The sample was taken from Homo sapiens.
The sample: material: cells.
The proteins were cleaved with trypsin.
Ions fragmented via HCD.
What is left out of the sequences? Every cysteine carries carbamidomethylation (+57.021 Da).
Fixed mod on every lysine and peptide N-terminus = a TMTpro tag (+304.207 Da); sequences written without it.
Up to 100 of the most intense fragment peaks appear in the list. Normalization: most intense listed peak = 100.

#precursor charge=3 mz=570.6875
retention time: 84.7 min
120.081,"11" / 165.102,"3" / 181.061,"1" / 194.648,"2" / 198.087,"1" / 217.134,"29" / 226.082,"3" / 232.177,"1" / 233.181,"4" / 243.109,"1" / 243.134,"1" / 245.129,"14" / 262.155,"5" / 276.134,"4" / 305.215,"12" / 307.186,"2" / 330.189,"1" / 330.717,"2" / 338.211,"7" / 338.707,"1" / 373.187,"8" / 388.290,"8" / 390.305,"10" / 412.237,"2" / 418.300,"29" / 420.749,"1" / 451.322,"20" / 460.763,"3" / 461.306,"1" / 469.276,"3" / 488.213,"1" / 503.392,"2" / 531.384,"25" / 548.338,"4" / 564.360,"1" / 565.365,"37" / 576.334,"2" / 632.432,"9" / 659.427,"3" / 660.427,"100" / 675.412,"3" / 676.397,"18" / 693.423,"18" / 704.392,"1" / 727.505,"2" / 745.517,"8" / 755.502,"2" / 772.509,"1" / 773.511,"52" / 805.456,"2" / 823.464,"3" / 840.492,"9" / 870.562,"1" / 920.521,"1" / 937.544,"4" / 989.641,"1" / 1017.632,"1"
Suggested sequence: IIELPFQNK, probability 99%
Theoretical neutral mass: 1709.0373 Da | Matched intensity: 89% | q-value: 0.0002 | Organism: Homo sapiens | Neutral mass: 1709.041 Da | Order taken from the database: none
Explained peaks: 120.081 imm. F, 217.134 int(PF-CO), 243.109 int(QN), 243.134 int(IE), 245.129 int(PF), 276.134 int(FQ), 305.215 tag ion, 373.187 int(PFQ), 390.305 a1, 412.237 y4-NH3^2, 418.300 b1, 420.749 y4^2, 451.322 y1, 460.763 y5-NH3^2, 469.276 y5^2, 503.392 a2, 531.384 b2, 548.338 y2-NH3, 565.365 y2, 632.432 a3, 660.427 b3, 675.412 y3-H2O, 676.397 y3-NH3, 693.423 y3, 745.517 a4, 755.502 b4-H2O, 773.511 b4, 823.464 y4-NH3, 840.492 y4, 870.562 b5, 920.521 y5-NH3, 937.544 y5, 989.641 a6, 1017.632 b6